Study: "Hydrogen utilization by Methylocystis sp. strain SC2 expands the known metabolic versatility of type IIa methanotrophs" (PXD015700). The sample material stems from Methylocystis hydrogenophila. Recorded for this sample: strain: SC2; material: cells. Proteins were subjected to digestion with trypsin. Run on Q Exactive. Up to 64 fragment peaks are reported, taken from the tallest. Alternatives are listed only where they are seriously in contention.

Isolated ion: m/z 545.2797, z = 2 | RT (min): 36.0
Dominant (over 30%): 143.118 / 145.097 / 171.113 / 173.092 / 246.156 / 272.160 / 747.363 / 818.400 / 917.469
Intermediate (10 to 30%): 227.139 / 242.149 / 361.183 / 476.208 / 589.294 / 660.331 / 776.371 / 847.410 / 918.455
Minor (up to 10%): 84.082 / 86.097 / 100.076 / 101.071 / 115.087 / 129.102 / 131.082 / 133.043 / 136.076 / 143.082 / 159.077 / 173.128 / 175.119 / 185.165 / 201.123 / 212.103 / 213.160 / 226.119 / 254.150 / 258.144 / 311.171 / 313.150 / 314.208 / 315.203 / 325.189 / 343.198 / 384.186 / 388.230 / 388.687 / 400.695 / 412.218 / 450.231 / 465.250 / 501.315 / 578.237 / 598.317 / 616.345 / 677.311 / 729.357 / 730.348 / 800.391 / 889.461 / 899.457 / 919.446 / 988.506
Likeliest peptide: TAVASAIDDAR (confidence 99%)
PTMs: none
Elemental formula: C44H76N14O18
Calculated mass: 1088.5462 Da
Precursor mass error: -1.2 ppm
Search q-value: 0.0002
Residues the ladder does not order: none
Peak assignments: 175.119 [y1] | 246.156 [y2] | 361.183 [y3] | 476.208 [y4] | 589.294 [y5] | 660.331 [y6] | 747.363 [y7] | 818.400 [y8] | 917.469 [y9] | 988.506 [y10] | 173.092 [b2] | 272.160 [b3] | 343.198 [b4] | 729.357 [y7-H2O] | 800.391 [y8-H2O] | 400.695 [y8-H2O 2+] | 899.457 [y9-H2O] | 450.231 [y9-H2O 2+] | 254.150 [b3-H2O] | 325.189 [b4-H2O] | 412.218 [b5-H2O] | 145.097 [a2] | 315.203 [a4] | 131.082 [int. AS-CO] | 143.118 [int. AV-CO] | 159.077 [int. AS] | 171.113 [int. AV] | 242.149 [int. AVA] | 258.144 [int. VAS] | 86.097 [Imm-L/I]